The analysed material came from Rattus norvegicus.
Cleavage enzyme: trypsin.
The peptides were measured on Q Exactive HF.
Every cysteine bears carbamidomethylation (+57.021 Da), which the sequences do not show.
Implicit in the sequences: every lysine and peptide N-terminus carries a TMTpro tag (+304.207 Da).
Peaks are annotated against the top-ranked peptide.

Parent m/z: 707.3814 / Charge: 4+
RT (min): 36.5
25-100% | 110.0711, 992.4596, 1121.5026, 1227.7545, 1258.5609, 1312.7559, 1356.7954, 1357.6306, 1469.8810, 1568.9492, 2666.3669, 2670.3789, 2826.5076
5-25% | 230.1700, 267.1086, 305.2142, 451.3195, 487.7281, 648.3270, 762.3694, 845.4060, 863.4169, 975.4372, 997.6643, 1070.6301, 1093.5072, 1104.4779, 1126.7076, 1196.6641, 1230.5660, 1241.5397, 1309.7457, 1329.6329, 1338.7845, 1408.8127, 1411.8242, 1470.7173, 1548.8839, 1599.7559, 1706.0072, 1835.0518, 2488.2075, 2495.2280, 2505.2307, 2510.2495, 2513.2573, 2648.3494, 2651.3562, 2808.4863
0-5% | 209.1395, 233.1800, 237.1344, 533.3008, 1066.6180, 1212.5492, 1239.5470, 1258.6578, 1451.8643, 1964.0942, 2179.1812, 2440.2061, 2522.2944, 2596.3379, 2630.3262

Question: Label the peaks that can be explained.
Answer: 451.32: y1 | 997.66: y3 | 1126.71: y4 | 1227.75: y5 | 1356.80: y6 | 1469.88: y7 | 1568.95: y8 | 1706.01: y9 | 1835.05: y10 | 1964.09: y11 | 2179.18: y13 | 533.30: b2 | 648.33: b3 | 762.37: b4 | 863.42: b5 | 992.46: b6 | 1121.50: b7 | 1258.56: b8 | 1357.63: b9 | 1470.72: b10 | 1599.76: b11 | 1338.78: y6-H2O | 1451.86: y7-H2O | 845.41: b5-H2O | 975.44: b6-NH3 | 1104.48: b7-NH3 | 1241.54: b8-NH3 | 1093.51: a7 | 1230.57: a8 | 1329.63: a9 | 2826.51: parent | 209.14: int. HV-CO | 237.13: int. HV | 267.11: int. EH | 110.07: Imm-H | 305.21: whole tag

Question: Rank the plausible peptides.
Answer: NNDNTEEHVLETENKK [99%]

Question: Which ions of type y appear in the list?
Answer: y1, y3, y4, y5, y6, y7, y8, y9, y10, y11 and y13.

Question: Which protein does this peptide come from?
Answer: B-cell receptor-associated protein (Bcap29, Q5XIU4), residues 164 to 179.